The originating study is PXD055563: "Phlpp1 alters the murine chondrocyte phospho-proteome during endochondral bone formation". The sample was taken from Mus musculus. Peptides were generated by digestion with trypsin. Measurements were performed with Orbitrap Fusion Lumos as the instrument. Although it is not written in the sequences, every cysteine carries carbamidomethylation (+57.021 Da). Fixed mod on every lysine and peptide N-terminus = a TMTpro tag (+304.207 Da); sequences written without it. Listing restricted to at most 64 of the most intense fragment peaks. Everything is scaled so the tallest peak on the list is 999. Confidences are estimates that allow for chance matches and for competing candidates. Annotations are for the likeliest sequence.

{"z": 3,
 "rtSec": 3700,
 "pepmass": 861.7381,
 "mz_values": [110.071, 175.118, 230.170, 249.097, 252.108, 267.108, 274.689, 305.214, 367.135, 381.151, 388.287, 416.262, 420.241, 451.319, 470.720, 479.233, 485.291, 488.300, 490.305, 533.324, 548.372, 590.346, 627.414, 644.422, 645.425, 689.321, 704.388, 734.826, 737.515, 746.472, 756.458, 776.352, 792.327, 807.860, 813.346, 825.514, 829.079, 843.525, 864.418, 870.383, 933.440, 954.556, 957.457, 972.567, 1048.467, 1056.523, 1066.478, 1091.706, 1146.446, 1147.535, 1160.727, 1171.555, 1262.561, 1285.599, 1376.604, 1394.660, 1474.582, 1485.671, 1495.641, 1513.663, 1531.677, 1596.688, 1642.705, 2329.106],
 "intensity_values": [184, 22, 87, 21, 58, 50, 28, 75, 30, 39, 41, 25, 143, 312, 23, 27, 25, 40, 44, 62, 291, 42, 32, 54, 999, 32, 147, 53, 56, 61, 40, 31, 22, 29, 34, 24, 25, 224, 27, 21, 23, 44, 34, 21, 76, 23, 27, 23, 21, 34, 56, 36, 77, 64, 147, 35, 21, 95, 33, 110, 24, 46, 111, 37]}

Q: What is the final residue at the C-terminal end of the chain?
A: K = lysine.

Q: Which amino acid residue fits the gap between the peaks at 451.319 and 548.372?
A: The spacing comes out at 97.053. That corresponds to proline (P), residue mass 97.053.

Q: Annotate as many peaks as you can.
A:
110.071 immonium H
249.097 internal-HE-H2O
252.108 internal-NH
267.108 internal-HE
274.689 y2²⁺
305.214 intact tag
367.135 internal-DNH
381.151 internal-NHE
420.241 b1
451.319 y1
533.324 b2
548.372 y2
590.346 b3
627.414 y3-H2O
645.425 y3
704.388 b4
746.472 y4
825.514 y5-H2O
829.079 parent-H3PO4³⁺
843.525 y5
864.418 b5
870.383 b13-H3PO4²⁺
933.440 b6-H3PO4
954.556 y6-H2O
972.567 y6
1048.467 b7-H3PO4
1146.446 b7
1147.535 b8-H3PO4
1262.561 b9-H3PO4
1376.604 b10-H3PO4
1474.582 b10
1513.663 b11-H3PO4
1642.705 b12-H3PO4

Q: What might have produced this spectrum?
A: DLGNCS(ph)DVDNHEPTPPK - 0.99